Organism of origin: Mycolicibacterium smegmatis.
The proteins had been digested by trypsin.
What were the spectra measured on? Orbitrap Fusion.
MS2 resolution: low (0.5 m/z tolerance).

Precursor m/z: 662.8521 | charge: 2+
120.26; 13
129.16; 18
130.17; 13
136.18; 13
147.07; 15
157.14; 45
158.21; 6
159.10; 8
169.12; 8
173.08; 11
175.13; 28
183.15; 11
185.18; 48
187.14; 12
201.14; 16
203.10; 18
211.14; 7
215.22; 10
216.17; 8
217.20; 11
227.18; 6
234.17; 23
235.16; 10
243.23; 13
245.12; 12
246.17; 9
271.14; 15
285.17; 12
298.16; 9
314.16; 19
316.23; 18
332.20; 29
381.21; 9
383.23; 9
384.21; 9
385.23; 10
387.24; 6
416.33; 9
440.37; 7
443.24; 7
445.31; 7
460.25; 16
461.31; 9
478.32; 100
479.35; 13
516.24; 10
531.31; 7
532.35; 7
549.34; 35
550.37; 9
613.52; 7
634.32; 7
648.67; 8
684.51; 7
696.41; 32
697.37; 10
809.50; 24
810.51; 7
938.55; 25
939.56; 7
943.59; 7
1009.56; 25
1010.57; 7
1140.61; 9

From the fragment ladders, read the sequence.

The neutral mass of the precursor (m/z 662.8521, 2+) is 1323.690 Da.

With water plus a proton (19.018) as the starting point, the y ladder from the C-terminus reads:
y1 147.07: +128.05 = K/Q
y2 234.17: +87.10 = S
y3 381.21: +147.04 = F
y4 478.32: +97.11 = P
y5 549.34: +71.02 = A
y6 696.41: +147.07 = F
y7 809.50: +113.09 = L/I
y8 938.55: +129.05 = E
y9 1009.56: +71.01 = A
y10 1140.61: +131.05 = M
What remains between the final y ion and the whole peptide (MH+)? 184.09 = a gap that could be A + L/I, or P + S

Stepping through the b ions from the N-terminus, beginning from a proton (1.007):
b2 185.18: +184.17 = a gap that could be A + L/I, or P + S
b3 316.23: +131.05 = M
b4 387.24: +71.01 = A
b5 516.24: +129.00 = E

These steps get as far as [gap 184.17]MAELFAPFS(K/Q), leaving the gaps open. Mass does not tell L from I, so L stands for either.

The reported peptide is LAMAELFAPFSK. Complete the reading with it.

184.17 = LA (calculated 184.121)
Whole peptide: calculated 1323.690 Da, measured 1323.690.

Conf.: 99%
Marked peaks:
ion	m/z
y4	478.32
b2	185.18
a2	157.14
y5	549.34
y6	696.41
y8	938.55
y9	1009.56
y7	809.50
y2	234.17
y1-H2O	129.16
b3	316.23
y4-H2O	460.25
y1	147.07
y4 isotope	479.35
F immonium	120.26
y2-NH3	217.20
b5	516.24
y6 isotope	697.37
y3	381.21
b3-H2O	298.16
y10	1140.61
y5 isotope	550.37
y5-H2O	531.31
y9 isotope	1010.57
y7 isotope	810.51
y8 isotope	939.56
b4	387.24